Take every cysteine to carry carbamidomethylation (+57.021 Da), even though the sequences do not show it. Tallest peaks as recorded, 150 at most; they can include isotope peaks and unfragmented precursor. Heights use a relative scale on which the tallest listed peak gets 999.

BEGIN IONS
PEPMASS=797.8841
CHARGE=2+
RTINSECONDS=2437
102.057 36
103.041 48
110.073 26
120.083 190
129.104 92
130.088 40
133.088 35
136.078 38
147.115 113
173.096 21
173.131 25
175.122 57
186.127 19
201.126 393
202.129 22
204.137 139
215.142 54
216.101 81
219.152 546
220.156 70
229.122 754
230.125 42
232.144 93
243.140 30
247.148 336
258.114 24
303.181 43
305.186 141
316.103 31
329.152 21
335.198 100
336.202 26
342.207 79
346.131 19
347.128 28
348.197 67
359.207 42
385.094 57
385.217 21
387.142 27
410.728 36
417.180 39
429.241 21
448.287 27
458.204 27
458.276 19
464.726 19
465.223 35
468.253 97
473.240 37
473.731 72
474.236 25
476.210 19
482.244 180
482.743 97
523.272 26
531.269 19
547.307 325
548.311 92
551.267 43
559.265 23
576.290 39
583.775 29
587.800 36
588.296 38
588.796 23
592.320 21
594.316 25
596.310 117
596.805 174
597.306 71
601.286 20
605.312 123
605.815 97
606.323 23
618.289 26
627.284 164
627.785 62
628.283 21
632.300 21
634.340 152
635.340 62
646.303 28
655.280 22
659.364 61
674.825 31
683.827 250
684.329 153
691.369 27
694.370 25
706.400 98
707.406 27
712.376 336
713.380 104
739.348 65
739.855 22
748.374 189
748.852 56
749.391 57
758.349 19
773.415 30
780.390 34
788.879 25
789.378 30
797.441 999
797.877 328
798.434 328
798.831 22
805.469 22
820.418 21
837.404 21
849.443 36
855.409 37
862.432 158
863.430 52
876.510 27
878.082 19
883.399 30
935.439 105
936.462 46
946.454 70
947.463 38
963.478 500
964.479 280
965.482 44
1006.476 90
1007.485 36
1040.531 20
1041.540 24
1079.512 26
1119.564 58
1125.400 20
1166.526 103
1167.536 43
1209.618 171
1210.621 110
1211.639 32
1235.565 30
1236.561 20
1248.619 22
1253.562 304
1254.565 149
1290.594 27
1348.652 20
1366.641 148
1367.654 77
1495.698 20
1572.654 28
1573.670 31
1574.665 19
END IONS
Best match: VEISSDS[Formyl]HPFYTGK 55% / VEISS[Formyl]DSHPFYTGK 30%
The site of the modification is ambiguous.
Organism: Brochothrix thermosphacta
Peak assignments for the leading candidate:
ion	m/z
E immonium	102.057
H immonium	110.073
F immonium	120.083
y1-H2O	129.104
y1-NH3	130.088
Y immonium	136.078
y1	147.115
y2-H2O	186.127
a2	201.126
a2 13C	202.129
y2	204.137
b2	229.122
b2 13C	230.125
y3	305.186
b3	342.207
b4	429.241
y4	468.253
y8-H2O^2	473.731
y8-H2O^2 13C	474.236
y11^2	627.284
y11^2 13C	627.785
y11^2 13C2	628.283
y12-H2O^2	674.825
y12^2	683.827
y12^2 13C	684.329
y6-H2O	694.370
y6	712.376
y6 13C	713.380
y13-H2O^2	739.348
y13-H2O^2 13C	739.855
prec-H2O^2	788.879
prec-NH3^2	789.378
y7	849.443
b8	883.399
y8-H2O	946.454
y8-H2O 13C	947.463
y10	1166.526
y10 13C	1167.536
y11	1253.562
y11 13C	1254.565
b11	1290.594
y12	1366.641
y12 13C	1367.654
y13	1495.698

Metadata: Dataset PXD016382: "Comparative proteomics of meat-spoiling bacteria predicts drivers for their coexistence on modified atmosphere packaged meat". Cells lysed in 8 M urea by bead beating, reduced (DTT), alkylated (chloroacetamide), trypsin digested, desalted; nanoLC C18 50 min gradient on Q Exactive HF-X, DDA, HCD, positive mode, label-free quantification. Sample conditions: material: bacterial cells; medium: meat simulation medium; time: exponential growth phase. Proteolytic enzyme: trypsin. Setup: Q Exactive HF-X, HCD.